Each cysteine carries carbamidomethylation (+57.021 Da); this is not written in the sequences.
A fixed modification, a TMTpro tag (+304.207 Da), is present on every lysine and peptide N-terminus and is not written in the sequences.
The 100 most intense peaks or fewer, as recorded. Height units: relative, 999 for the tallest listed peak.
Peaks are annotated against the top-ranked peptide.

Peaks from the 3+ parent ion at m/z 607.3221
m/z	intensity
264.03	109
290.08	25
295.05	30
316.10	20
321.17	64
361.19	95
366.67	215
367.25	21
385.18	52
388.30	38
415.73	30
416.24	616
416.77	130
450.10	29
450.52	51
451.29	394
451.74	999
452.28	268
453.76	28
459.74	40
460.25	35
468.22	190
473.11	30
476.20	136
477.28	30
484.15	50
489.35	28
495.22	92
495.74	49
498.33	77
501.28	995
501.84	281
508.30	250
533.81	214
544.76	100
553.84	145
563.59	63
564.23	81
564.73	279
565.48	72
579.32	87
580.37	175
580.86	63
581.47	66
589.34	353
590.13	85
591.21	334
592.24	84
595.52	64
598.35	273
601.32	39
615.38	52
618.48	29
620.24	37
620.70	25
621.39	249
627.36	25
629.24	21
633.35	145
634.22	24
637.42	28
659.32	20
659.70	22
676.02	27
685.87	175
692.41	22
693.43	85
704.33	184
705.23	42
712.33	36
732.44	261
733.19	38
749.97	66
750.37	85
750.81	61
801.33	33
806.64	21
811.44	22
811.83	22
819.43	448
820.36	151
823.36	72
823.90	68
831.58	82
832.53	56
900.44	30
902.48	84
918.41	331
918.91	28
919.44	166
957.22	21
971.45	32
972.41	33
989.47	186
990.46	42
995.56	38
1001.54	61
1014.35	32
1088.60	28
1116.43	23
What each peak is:
361.19 y2
476.20 y3
591.21 y4
704.33 y5
819.43 y6
918.41 y7
459.74 y7^2
989.47 y8
495.22 y8^2
1088.60 y9
544.76 y9^2
633.35 b4
732.44 b5
831.58 b6
902.48 b7
451.74 b7^2
1001.54 b8
501.28 b8^2
801.33 y6-H2O
416.24 b6^2 or b2-NH3
477.28 y3+i
592.24 y4+i
634.22 b4+i
705.23 y5+i
820.36 y6+i
832.53 b6+i
990.46 y8+i
Likeliest peptide: GAAEVVAVDLDDWR
Match probability: 99%
Modified residues: only the fixed ones
Formula: C74[13C]7H127N19[15N]2O26
Bond coverage: 9 of 13
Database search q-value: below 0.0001
Protein match: Putative Zinc-containing dehydrogenase (KY5_6962, A0A291QJI8)
Position in protein: 207-220
Precursor neutral mass: 1818.944 Da
Stretches of unproven order: G1-E4, W13-R14

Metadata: organism=Streptomyces formicae. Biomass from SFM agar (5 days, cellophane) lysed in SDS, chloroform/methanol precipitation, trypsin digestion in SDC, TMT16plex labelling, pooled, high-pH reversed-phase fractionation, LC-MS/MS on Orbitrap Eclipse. Sample conditions: material: whole-cell biomass; medium: SFM agar; time: 5 days growth. The proteins had been digested by trypsin. These are CID spectra acquired on Orbitrap Eclipse. The fragment scans are low resolution (about ±0.5 m/z).